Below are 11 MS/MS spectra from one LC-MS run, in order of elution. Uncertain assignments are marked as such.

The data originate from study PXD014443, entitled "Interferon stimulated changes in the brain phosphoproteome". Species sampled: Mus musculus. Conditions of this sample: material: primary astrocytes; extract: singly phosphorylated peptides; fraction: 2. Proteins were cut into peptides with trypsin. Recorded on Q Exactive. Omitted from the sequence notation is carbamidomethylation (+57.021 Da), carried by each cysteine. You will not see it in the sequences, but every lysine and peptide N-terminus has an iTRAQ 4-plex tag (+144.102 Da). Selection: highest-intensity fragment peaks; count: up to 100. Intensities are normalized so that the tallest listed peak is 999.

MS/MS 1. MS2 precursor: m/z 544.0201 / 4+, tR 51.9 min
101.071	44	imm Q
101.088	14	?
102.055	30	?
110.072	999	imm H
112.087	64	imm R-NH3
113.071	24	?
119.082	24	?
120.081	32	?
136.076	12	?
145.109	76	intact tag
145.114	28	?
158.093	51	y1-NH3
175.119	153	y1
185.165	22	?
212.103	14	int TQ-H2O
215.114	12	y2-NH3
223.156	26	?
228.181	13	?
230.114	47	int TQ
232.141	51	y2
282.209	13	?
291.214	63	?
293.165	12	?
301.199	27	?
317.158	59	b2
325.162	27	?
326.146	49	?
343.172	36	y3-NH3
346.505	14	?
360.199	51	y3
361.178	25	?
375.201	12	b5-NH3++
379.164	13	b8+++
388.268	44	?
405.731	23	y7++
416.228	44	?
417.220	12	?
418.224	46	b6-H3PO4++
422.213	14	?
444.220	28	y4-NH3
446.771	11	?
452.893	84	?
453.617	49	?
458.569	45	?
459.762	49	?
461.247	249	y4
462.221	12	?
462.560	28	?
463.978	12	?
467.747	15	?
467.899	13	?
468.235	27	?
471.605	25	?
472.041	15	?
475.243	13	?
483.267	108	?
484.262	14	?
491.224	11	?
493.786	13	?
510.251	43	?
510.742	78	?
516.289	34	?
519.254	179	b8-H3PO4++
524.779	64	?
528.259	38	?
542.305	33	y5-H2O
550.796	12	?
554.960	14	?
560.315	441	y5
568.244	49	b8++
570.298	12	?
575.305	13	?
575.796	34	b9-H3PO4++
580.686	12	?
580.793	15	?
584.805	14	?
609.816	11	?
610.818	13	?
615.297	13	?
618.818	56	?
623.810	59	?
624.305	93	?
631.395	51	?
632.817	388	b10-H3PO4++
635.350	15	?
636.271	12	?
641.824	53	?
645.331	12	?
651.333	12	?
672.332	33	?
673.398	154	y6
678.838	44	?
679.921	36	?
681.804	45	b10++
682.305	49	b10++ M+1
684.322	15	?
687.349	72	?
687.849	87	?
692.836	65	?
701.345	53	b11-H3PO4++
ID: GDRRHS[+79.9663]SDINHLVTQGR isolated at M+1
Reliability: fairly confident
Runners-up: GDRRHSS[+79.9663]DINHLVTQGR isolated at M+1 [doubtful]
The fragments leave the site open.

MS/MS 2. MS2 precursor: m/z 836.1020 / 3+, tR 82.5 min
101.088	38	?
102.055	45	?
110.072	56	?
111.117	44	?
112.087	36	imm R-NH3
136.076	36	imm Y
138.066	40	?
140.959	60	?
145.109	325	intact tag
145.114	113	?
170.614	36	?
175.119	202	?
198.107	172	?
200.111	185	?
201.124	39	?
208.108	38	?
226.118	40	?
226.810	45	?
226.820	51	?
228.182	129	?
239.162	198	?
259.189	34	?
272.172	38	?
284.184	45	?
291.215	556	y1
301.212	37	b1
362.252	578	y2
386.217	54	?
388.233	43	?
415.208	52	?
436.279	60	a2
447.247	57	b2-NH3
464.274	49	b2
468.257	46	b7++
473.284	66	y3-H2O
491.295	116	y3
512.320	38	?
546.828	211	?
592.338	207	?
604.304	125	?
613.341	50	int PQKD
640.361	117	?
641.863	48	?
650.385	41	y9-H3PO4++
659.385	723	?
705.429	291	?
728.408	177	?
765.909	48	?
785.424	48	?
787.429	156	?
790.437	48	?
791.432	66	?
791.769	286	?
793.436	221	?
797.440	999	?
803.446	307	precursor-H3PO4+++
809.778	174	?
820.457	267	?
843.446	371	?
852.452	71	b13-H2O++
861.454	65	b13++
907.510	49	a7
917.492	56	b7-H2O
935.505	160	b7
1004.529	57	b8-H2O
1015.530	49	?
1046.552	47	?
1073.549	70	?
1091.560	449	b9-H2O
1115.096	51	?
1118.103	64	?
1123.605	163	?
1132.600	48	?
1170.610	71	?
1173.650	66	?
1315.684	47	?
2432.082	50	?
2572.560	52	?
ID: RYPSSISSSPQKDLT[+79.9663]Q[+0.9840]AK
Reliability: leaning

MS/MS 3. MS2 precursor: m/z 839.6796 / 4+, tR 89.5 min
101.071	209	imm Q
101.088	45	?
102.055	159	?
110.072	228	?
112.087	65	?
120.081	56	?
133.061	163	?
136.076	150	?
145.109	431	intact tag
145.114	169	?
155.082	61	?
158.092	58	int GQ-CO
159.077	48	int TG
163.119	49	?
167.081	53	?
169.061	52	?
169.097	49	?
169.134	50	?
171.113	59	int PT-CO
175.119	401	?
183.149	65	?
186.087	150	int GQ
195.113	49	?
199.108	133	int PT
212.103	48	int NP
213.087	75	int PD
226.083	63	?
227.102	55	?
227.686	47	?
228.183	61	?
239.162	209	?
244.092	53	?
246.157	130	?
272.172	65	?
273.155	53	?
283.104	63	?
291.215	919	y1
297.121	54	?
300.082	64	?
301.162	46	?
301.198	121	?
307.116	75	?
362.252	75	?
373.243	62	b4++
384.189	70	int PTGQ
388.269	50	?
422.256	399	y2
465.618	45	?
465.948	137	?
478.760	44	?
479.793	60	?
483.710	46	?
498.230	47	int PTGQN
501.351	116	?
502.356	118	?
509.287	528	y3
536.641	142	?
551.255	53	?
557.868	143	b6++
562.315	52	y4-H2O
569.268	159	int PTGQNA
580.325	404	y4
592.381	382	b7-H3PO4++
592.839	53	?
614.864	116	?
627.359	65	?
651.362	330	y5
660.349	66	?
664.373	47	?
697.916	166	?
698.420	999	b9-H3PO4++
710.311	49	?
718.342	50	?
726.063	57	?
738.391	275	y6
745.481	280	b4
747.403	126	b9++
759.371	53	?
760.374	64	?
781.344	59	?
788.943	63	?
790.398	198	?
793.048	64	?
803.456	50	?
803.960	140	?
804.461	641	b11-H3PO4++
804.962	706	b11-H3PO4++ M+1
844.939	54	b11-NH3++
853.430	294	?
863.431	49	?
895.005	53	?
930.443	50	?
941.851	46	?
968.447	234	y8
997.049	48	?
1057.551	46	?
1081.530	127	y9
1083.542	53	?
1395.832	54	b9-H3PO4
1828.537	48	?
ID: KLTNPKS[+79.9663]PDPDPTGQNALDDSAASMK isolated at M+1
Reliability: fairly confident
Runners-up: KLTNPKS[+79.9663]PDPDPTGQN[+0.9840]ALDDSAASMK [doubtful]
Deamidation and a 13C precursor both add about 1 Da.

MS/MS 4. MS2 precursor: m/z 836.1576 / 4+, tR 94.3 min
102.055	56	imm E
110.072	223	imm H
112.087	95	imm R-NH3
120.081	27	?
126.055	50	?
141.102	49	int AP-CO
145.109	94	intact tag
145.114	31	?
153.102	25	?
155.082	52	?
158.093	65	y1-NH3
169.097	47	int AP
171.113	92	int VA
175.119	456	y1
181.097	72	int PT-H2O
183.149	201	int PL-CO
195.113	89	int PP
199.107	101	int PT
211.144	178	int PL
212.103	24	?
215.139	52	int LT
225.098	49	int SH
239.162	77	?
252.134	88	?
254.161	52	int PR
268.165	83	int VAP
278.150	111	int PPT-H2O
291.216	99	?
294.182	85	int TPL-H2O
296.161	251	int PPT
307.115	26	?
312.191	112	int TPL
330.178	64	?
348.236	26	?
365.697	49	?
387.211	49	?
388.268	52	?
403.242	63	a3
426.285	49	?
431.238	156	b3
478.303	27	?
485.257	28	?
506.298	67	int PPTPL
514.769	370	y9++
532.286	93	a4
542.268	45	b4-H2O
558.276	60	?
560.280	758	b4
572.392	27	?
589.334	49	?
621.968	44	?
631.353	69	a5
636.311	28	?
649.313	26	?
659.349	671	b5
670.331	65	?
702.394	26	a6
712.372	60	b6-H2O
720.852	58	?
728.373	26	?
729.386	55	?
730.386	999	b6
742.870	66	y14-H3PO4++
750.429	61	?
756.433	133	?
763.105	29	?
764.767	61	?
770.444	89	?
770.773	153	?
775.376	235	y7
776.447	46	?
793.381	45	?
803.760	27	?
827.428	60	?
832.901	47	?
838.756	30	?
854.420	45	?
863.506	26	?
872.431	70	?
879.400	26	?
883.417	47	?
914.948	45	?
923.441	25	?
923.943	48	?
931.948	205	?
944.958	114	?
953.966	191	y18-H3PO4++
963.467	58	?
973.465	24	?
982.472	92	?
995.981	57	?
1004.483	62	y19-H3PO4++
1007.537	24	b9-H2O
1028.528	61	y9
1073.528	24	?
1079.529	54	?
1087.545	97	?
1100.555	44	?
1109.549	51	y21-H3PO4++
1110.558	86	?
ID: GTQEVAPPTPLTPTSHTANTS[+79.9663]PRPVSGMER isolated at M+1
Reliability: leaning
Runners-up: GTQEVAPPTPLTPTSHT[+79.9663]ANTSPRPVSGMER isolated at M+1 [doubtful]
The fragments leave the site open.

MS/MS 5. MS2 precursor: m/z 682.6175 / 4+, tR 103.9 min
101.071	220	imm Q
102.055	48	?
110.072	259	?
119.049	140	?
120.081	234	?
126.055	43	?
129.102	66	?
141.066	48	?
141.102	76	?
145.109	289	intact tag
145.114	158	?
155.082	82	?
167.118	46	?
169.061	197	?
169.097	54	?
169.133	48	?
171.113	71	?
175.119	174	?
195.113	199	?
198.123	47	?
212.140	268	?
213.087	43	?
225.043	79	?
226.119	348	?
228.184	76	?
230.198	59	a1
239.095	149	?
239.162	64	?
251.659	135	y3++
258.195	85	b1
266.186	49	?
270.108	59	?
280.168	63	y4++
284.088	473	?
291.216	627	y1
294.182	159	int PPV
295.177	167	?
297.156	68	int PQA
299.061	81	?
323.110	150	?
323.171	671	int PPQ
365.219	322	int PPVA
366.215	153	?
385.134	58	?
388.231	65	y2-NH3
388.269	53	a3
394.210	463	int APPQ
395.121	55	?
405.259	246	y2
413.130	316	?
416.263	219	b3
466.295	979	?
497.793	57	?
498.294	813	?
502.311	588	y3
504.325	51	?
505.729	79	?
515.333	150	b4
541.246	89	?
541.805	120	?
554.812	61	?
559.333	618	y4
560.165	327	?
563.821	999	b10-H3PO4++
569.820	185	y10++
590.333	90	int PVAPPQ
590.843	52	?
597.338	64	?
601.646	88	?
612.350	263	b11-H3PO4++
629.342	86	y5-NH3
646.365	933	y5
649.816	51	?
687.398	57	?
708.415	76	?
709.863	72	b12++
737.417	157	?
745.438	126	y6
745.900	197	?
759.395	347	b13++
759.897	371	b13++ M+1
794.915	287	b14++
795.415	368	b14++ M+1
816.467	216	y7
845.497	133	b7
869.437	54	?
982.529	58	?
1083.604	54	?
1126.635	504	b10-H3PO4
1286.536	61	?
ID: LSAVSSRPTT[+79.9663]PPVAPPQAVSGPNK isolated at M+1
Reliability: leaning
Runners-up: LSAVSSRPT[+79.9663]TPPVAPPQAVSGPNK isolated at M+1 [doubtful]
The fragments leave the site open.

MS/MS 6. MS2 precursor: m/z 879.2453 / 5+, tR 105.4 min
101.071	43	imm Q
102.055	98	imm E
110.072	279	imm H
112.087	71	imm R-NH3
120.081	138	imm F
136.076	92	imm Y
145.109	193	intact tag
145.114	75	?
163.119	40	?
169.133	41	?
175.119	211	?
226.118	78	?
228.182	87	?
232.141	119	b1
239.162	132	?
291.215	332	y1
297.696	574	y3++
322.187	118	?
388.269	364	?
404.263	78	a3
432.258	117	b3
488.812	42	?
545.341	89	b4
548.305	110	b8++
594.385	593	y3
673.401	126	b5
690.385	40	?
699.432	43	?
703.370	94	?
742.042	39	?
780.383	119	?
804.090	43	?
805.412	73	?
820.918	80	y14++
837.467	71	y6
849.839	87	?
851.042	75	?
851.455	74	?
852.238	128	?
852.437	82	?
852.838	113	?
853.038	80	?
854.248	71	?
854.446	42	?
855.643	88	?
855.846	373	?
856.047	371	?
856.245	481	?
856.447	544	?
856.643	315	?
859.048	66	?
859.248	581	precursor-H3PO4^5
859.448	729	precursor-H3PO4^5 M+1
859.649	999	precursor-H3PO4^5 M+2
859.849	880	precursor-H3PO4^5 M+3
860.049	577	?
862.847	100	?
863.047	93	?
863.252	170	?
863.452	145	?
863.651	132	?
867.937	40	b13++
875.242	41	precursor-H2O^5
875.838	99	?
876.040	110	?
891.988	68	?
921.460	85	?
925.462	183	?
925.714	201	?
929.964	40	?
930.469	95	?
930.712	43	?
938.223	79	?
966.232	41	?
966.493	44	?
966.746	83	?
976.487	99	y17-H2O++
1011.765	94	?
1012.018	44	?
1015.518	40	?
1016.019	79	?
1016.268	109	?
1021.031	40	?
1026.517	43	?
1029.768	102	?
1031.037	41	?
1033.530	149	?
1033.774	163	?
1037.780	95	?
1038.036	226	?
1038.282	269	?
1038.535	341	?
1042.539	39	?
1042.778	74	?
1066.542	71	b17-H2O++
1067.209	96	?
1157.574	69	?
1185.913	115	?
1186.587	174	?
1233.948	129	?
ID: SSILQHERPVSIY[+79.9663]QSSIDRSLERPSSSASMAGDFRK isolated at M+2
Reliability: doubtful
Runners-up: SSILQHERPVSIYQSSIDRS[+79.9663]LERPSSSASMAGDFRK isolated at M+2 [doubtful]; SSILQHERPVSIYQSS[+79.9663]IDRSLERPSSSASMAGDFRK isolated at M+2 [doubtful]; SSILQHERPVSIYQS[+79.9663]SIDRSLERPSSSASMAGDFRK isolated at M+2 [doubtful]
The fragments leave the site open.

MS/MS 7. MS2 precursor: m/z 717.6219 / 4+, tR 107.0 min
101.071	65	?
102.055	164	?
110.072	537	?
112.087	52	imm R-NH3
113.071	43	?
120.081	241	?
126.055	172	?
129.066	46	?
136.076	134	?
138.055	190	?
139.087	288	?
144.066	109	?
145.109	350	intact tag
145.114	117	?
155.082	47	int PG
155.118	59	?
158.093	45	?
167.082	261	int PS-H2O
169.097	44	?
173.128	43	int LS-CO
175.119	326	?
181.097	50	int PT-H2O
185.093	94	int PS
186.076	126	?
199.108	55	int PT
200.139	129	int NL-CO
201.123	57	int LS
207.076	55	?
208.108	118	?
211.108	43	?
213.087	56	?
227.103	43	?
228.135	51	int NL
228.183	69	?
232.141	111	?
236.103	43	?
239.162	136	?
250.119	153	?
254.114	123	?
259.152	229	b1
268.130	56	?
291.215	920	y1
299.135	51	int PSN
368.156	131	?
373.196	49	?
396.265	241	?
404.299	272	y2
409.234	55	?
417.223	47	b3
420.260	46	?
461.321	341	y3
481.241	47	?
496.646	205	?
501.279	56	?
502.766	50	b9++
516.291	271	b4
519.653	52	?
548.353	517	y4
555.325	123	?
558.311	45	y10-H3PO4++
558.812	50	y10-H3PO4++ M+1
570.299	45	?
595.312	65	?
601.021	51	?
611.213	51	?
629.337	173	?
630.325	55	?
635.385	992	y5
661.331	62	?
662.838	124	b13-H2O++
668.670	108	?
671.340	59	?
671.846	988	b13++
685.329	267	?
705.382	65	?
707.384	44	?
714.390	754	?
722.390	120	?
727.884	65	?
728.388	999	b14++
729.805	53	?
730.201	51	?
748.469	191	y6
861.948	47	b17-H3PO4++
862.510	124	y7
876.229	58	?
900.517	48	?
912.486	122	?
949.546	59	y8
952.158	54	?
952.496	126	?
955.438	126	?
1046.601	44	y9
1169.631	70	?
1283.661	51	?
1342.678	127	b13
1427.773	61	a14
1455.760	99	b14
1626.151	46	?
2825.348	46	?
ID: NTGVSSASRPSPGIPTS[+79.9663]PSNLSSGLK isolated at M+1
Reliability: fairly confident

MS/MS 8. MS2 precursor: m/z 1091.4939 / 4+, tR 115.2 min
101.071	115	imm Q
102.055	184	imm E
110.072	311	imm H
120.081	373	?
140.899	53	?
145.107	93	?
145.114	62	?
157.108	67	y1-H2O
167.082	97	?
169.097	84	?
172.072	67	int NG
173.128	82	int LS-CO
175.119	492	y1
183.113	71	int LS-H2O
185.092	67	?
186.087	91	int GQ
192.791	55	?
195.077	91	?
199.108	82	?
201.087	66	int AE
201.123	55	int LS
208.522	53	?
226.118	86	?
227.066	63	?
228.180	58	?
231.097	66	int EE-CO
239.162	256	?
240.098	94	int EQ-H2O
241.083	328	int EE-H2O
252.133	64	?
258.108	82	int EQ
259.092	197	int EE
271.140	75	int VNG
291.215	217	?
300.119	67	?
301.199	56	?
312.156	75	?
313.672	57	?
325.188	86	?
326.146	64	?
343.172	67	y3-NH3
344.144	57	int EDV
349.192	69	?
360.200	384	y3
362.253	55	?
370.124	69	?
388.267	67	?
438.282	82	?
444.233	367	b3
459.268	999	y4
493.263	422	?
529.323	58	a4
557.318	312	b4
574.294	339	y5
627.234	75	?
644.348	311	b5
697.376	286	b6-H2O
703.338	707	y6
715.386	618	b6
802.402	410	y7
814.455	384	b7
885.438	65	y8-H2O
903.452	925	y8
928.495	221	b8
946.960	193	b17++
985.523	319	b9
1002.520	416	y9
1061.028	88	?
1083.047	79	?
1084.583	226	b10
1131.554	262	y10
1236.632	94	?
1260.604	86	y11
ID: NGQLSAVNGVAEQEDVHVQEES[+79.9663]QDGQEEEVTVEDVGQR isolated at M+1
Reliability: fairly confident

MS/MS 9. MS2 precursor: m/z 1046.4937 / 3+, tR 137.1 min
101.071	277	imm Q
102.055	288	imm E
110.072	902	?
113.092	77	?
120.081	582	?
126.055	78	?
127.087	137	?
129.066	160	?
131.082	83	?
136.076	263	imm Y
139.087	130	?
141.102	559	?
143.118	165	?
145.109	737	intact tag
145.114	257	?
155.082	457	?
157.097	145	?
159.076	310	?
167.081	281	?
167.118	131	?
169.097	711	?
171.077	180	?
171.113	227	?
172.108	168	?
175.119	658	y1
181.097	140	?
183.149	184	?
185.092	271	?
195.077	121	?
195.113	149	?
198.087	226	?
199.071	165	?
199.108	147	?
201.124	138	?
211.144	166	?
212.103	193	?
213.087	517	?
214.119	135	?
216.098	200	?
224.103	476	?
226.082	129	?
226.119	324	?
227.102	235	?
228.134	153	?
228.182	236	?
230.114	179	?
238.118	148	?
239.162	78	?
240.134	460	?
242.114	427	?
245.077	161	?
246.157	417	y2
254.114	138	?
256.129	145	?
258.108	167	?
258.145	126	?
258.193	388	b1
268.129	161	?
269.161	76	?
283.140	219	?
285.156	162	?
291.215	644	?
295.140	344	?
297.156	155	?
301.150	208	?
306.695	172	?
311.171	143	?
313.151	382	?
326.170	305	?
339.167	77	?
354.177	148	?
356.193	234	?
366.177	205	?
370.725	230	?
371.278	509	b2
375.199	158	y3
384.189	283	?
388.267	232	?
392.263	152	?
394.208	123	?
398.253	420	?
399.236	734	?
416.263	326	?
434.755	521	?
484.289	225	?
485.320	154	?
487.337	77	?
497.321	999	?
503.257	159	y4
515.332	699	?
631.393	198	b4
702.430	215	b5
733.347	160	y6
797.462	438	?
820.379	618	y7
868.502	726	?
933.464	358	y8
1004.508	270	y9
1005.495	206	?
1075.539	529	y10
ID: ILPYAS[+79.9663]TSSEGSNSTDNIAALSTEQEAR isolated at M+1
Reliability: leaning
Runners-up: ILPYAST[+79.9663]SSEGSNSTDNIAALSTEQEAR isolated at M+1 [doubtful]
The fragments leave the site open.

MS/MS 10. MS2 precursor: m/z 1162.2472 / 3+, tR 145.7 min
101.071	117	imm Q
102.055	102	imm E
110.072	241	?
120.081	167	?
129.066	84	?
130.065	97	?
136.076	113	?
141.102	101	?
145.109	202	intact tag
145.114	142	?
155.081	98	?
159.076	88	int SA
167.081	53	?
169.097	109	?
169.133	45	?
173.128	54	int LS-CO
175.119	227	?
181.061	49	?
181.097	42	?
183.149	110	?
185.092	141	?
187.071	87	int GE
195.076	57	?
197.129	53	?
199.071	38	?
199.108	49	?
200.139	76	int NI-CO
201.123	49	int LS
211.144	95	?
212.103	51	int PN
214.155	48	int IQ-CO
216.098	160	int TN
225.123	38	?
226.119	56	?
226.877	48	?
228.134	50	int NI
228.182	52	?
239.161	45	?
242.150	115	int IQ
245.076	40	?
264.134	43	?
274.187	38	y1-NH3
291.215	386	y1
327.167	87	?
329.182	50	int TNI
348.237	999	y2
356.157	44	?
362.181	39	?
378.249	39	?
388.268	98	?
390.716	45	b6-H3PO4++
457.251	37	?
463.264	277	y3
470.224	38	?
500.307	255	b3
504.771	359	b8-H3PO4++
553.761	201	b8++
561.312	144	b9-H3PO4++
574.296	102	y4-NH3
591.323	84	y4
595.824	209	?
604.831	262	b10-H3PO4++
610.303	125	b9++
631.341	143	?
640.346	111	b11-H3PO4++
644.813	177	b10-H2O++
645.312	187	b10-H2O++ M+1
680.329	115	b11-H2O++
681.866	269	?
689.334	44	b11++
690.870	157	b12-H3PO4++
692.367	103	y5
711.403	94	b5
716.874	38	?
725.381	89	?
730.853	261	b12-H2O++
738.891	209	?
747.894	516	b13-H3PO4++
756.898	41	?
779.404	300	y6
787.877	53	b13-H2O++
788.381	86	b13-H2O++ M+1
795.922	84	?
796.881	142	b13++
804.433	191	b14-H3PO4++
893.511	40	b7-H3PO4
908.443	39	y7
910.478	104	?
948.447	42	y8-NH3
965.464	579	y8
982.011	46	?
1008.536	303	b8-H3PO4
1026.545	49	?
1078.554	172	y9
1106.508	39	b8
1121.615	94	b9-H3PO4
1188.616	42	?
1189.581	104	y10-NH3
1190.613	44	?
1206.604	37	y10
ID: AQRPNS[+79.9663]LDLSATNILDGSSIQIGESTQDGK isolated at M+1
Reliability: confident

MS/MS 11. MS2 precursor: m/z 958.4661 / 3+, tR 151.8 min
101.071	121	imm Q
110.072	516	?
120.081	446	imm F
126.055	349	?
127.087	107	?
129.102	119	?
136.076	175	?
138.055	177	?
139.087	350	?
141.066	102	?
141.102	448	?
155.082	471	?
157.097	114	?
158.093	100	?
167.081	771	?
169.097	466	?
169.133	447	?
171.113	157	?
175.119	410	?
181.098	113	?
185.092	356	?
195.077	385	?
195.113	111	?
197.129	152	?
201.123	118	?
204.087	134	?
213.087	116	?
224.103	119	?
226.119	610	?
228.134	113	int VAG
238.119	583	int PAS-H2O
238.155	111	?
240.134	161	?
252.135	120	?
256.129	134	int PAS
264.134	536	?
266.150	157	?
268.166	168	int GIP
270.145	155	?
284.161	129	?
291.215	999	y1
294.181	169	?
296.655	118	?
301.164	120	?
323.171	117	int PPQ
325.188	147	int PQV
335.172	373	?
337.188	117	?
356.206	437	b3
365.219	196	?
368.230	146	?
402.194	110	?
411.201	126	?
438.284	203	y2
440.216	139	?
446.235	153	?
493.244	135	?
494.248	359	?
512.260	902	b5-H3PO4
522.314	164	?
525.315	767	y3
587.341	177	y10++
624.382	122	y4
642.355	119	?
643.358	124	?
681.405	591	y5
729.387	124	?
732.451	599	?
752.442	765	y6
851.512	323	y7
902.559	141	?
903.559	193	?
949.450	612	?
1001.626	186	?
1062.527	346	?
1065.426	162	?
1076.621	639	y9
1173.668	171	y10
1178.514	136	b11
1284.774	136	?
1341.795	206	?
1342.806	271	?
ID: GPGSS[+79.9663]PETAGIPASVS[+79.9663]PPQVAGVSFK isolated at M+1
Reliability: tentative
Runners-up: GPGSS[+79.9663]PETAGIPAS[+79.9663]VSPPQVAGVSFK isolated at M+1 [doubtful]; GPGS[+79.9663]SPETAGIPASVS[+79.9663]PPQVAGVSFK isolated at M+1 [doubtful]; GPGSSPET[+79.9663]AGIPASVS[+79.9663]PPQVAGVSFK isolated at M+1 [doubtful]
The fragments leave the site open.